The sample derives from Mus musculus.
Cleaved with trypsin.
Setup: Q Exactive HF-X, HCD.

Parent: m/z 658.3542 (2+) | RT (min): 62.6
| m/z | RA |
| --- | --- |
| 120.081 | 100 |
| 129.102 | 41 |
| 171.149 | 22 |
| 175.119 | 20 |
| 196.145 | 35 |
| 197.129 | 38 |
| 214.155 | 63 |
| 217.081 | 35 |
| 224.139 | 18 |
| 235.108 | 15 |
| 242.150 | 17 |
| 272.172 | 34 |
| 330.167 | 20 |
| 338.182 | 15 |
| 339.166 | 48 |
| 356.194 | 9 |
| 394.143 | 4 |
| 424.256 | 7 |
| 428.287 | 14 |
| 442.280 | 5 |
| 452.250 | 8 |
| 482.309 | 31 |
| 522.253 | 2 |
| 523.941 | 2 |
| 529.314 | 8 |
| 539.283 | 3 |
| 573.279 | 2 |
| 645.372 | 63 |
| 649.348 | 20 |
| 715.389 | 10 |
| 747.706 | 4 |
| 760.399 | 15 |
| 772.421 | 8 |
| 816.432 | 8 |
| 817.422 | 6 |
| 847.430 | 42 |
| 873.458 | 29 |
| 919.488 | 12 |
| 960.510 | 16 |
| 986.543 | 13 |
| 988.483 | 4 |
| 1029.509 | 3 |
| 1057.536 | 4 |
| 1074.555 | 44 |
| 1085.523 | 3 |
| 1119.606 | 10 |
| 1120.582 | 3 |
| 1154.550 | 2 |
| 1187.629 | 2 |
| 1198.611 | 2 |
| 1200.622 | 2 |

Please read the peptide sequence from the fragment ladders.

Precursor m/z 658.3542 at 2+ works out to 1314.694 Da neutral mass.

From a start of water plus a proton (19.018), the y ions read from the C-terminal end:
y1 175.119: +156.101 = R
y2 272.172: +97.053 = P
y4 482.309: +210.137 = a gap consistent with L/I + P
y5 645.372: +163.063 = Y
y6 760.399: +115.027 = D
y7 847.430: +87.031 = S
y8 960.510: +113.080 = L/I
y9 1074.555: +114.045 = N
The last y ion falls 241.15 short of MH+, which corresponds to a gap consistent with L/I + Q

b series, read from the N-terminus, beginning at a proton (1.007):
b2 242.150: +241.143 = a gap consistent with L/I + Q
b3 356.194: +114.044 = N

That gives <gap 241.143>NLSDY<gap 210.137>PR; these steps do not settle the rest. Read L as L or I.

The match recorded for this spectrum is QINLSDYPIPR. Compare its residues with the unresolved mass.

Gap 241.143 -> QI (241.143)
Gap 210.137 -> PI (210.137)
The whole peptide comes to 1314.693 Da, against 1314.694 measured.

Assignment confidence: almost certain
Peak annotations:
175.119: y1
214.155: a2
224.139: b2-H2O
242.150: b2
272.172: y2
338.182: b3-H2O
339.166: b3-NH3
356.194: b3
452.250: b4-NH3
482.309: y4
539.283: b5-NH3
645.372: y5
649.348: precursor-H2O++
760.399: y6
847.430: y7
960.510: y8
1057.536: y9-NH3
1074.555: y9